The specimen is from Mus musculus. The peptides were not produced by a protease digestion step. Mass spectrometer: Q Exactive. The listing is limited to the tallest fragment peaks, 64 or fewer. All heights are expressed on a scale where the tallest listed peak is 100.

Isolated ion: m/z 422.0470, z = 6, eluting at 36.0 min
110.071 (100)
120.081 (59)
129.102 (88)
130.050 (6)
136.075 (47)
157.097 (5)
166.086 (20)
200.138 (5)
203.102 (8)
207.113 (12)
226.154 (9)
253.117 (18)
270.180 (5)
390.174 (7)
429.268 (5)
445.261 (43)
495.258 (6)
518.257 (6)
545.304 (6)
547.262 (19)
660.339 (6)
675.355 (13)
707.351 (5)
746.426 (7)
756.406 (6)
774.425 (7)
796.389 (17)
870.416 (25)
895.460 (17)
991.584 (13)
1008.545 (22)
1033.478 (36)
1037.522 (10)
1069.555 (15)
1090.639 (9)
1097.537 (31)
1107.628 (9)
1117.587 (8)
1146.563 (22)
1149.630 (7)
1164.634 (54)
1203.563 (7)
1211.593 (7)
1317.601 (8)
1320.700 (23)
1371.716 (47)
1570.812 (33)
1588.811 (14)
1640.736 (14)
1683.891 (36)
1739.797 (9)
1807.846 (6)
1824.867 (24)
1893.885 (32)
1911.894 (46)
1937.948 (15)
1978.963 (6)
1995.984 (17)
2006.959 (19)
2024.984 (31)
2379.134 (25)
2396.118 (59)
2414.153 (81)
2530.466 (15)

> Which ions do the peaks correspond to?
y(1) +F (166.086), y(2) +S (253.117), y(3) +H (390.174), y(10) (1146.563), y(11) +G (1203.563), y(12) +N (1317.601), y(15) +GEH (1640.736), y(16) +V (1739.797), y(16)(2+) (870.416), y(22) (2414.153), b(6) (660.339), b(18) (1937.948), b(19) +S (2024.984), b(20)(2+) +L (1069.555), y(18)-H2O (1978.963), y(22)-H2O (2396.118), b(19)-H2O (2006.959), H immonium (110.071), F immonium (120.081)

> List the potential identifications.
  LFRGGEKVGEHNGGRDLDSLHSF 99%

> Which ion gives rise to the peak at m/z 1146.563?
m/z 1146.563, ion y(10), the last 10 residues (GRDLDSLHSF), charge 1+.